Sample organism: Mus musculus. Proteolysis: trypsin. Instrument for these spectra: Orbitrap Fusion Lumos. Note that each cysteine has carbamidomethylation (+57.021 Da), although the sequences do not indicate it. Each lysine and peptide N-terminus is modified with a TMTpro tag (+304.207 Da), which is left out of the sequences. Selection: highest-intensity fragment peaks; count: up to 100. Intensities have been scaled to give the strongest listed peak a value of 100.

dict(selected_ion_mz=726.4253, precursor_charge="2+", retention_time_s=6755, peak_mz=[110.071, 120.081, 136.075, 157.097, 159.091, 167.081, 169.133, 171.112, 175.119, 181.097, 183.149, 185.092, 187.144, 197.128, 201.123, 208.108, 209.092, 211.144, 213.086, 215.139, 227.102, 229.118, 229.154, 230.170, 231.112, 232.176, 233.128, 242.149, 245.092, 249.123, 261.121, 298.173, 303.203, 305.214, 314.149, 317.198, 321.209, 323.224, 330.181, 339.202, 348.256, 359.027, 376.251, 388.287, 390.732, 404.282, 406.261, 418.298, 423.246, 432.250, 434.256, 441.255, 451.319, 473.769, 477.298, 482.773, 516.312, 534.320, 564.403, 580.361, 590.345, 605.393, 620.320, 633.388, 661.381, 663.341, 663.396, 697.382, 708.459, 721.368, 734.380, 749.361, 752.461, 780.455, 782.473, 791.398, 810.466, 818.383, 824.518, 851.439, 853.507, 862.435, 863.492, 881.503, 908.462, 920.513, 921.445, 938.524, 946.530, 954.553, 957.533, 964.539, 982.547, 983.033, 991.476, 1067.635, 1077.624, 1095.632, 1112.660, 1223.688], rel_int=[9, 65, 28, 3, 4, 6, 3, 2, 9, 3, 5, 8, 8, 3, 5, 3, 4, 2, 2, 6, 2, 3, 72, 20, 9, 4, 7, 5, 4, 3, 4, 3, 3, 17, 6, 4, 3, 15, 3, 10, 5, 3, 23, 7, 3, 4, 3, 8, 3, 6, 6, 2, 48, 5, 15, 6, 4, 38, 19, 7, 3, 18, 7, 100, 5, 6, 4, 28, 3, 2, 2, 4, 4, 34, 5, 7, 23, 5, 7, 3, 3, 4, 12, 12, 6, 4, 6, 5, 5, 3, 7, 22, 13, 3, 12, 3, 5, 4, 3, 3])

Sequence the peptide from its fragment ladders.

At charge 2+, a precursor m/z of 726.4253 gives a neutral mass of 1450.836 Da.

We read the b series from the N-terminus, starting from a proton (1.007):
b1 376.251: +375.244 = A with the terminal +304.21
b2 477.298: +101.047 = T
b3 534.320: +57.022 = G
b4 633.388: +99.068 = V
b5 780.455: +147.067 = F
b6 881.503: +101.048 = T
b7 982.547: +101.044 = T
b8 1095.632: +113.085 = L/I
b9 1223.688: +128.056 = Q
What is left from the last b ion to MH+ less water: 210.14 = tentatively L/I + P, order unknown

These steps get as far as ATGVFTTLQ<210.14>, leaving the gaps open. Read L as L or I.

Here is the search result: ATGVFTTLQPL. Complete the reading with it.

PL accounts for the 210.14 gap (calc. 210.137).
The whole peptide comes to 1450.836 Da, against 1450.836 measured.

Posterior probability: 99%
Fragment ions: 120.081 (Imm-F) | 157.097 (internal-GV) | 187.144 (internal-TL-CO) | 197.128 (internal-TL-H2O) | 211.144 (y2-H2O) | 215.139 (internal-TL) | 229.154 (y2) | 231.112 (internal-FT-H2O) | 242.149 (internal-LQ) | 249.123 (internal-FT) | 305.214 (intact tag) | 339.202 (y3-H2O) | 348.256 (a1) | 376.251 (b1) | 477.298 (b2) | 516.312 (b3-H2O) | 534.320 (b3) | 605.393 (a4) | 633.388 (b4) | 752.461 (a5) | 780.455 (b5) | 853.507 (a6) | 863.492 (b6-H2O) | 881.503 (b6) | 954.553 (a7) | 957.533 (y9-H2O) | 964.539 (b7-H2O) | 982.547 (b7) | 1067.635 (a8) | 1077.624 (b8-H2O) | 1095.632 (b8) | 1223.688 (b9)